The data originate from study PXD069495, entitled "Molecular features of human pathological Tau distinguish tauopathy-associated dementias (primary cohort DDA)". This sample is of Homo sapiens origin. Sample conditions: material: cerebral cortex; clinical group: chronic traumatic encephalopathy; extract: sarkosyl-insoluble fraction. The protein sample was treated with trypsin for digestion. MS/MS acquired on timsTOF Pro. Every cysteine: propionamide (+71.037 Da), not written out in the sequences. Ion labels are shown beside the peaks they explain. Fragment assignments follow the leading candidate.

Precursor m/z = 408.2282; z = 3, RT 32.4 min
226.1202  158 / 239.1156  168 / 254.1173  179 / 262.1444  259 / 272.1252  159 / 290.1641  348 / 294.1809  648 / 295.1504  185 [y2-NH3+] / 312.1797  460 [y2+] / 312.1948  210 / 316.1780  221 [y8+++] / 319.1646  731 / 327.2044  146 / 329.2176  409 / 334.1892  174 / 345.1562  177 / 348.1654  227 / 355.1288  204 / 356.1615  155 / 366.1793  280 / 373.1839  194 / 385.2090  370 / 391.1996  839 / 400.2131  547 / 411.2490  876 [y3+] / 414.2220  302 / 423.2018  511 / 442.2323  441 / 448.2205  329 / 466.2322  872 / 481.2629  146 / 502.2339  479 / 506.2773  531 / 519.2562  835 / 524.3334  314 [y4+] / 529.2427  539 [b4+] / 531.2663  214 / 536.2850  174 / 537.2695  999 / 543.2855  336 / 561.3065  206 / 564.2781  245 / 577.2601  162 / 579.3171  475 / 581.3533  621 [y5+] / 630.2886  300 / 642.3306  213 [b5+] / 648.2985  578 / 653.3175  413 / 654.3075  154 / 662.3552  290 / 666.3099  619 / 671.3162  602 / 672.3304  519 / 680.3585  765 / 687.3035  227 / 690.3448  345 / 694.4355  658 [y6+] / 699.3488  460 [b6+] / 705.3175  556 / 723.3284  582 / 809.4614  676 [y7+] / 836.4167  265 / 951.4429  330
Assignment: YLHDLGIVHR
Probability: 99%
Mods: none | Formula: C56H87N17O14 | Precursor mass error: +0.8 ppm | Bond coverage: 7 of 9 | Protein: Calcium/calmodulin-dependent protein kinase type 1 (CAMK1, Q14012) | Species: Homo sapiens